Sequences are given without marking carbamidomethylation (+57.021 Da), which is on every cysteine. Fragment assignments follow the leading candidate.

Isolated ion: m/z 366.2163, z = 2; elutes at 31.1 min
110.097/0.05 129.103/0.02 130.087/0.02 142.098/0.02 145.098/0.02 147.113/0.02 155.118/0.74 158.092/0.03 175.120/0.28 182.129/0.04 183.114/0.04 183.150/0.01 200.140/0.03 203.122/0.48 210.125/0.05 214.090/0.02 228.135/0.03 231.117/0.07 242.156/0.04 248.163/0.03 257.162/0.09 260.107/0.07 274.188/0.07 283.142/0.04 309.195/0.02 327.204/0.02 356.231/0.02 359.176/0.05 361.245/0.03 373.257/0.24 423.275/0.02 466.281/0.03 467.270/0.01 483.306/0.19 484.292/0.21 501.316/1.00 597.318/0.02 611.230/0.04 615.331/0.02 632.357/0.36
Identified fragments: 175.120: y1, 274.188: y2, 373.257: y3, 501.316: y4, 632.357: y5, 231.117: b2, 359.176: b3, 158.092: y1-NH3, 257.162: y2-NH3, 356.231: y3-NH3, 483.306: y4-H2O, 484.292: y4-NH3, 615.331: y5-NH3, 203.122: a2, 200.140: int. QV-CO, 228.135: int. QV, 260.107: int. MQ, 327.204: int. QVV
Candidate sequences:
1. VMQVVR [99%]
Mods: none
Elemental formula: C31H58N10O8S
Theoretical neutral mass: 730.4160 Da
Cleavages seen: 5 of 5

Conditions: Source organism: Homo sapiens. Digestion enzyme: trypsin. Fragmented by HCD.